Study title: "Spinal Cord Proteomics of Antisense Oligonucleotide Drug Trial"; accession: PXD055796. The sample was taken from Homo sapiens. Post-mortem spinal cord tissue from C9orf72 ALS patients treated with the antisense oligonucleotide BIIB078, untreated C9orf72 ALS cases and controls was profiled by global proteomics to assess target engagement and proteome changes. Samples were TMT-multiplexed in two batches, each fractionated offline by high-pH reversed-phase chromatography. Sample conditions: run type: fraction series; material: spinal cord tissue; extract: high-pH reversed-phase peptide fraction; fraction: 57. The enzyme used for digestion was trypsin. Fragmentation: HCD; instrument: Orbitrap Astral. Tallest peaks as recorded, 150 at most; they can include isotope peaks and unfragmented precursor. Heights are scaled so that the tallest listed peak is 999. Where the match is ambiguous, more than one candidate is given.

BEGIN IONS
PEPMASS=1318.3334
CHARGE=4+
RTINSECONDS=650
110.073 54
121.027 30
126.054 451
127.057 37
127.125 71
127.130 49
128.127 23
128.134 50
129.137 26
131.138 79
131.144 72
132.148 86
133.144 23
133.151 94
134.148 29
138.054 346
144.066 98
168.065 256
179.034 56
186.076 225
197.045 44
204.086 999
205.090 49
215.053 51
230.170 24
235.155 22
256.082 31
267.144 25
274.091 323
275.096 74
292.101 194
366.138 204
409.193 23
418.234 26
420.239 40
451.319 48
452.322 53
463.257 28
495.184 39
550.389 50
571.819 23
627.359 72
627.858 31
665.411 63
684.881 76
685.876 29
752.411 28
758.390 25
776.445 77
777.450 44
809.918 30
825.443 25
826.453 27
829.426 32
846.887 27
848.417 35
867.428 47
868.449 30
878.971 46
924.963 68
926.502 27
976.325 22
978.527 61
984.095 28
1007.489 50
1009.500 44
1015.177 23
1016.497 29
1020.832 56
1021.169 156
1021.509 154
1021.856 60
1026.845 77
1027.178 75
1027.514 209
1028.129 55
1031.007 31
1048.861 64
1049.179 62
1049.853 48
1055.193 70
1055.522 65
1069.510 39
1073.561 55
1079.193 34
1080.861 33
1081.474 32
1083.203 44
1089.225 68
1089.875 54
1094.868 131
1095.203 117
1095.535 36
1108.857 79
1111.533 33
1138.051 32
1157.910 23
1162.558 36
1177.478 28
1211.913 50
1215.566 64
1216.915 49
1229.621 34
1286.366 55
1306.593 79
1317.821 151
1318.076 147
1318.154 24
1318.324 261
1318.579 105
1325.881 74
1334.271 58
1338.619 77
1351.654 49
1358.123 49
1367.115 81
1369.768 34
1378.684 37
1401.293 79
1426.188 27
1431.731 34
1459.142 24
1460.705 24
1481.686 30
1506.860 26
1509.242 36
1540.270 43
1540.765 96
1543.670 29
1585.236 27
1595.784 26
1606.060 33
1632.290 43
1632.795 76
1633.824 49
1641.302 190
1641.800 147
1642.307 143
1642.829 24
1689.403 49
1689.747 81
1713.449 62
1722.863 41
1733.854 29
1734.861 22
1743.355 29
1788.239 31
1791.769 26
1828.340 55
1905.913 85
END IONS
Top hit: [TMTpro]-DGSIVIHNLDYSDNGTFTC[Carbamidomethyl]DVK[TMTpro] carrying about 2191 Da of N-glycan of unsettled composition, taking the precursor as the M+1 isotope peak
Assignment confidence: 90%
Precursor neutral mass: 5269.304 Da
Annotated peaks: 110.07 = imm H, 127.13 = reporter ion, 127.13 = reporter ion, 128.13 = reporter ion, 128.13 = reporter ion, 129.14 = reporter ion, 131.14 = reporter ion, 131.14 = reporter ion, 132.15 = reporter ion, 133.14 = reporter ion, 133.15 = reporter ion, 134.15 = reporter ion, 138.05 = oxonium HexNAc fragment, 144.07 = oxonium HexNAc fragment, 168.07 = oxonium HexNAc-2H2O, 186.08 = oxonium HexNAc-H2O, 204.09 = oxonium HexNAc, 205.09 = oxonium HexNAc iso1, 366.14 = oxonium HexHexNAc, 420.24 = b1, 451.32 = y1, 550.39 = y2, 627.36 = b9(2+), 627.86 = b9(2+) iso1, 665.41 = y3, 684.88 = b10(2+), 776.45 = b5, 777.45 = b5 iso1, 809.92 = b12(2+), 846.89 = y12-H2O(2+), 867.43 = b13(2+), 926.50 = y5, 1026.85 = Y0(3+), 1027.18 = Y0(3+) iso1, 1027.51 = Y0(3+) iso2, 1073.56 = y6, 1318.08 = precursor(4+), 1318.32 = precursor(4+) iso1, 1318.58 = precursor(4+) iso2, 1641.30 = Y1(2+), 1641.80 = Y1(2+) iso1, 1642.31 = Y1(2+) iso2, 1733.85 = b13, 1734.86 = b13 iso1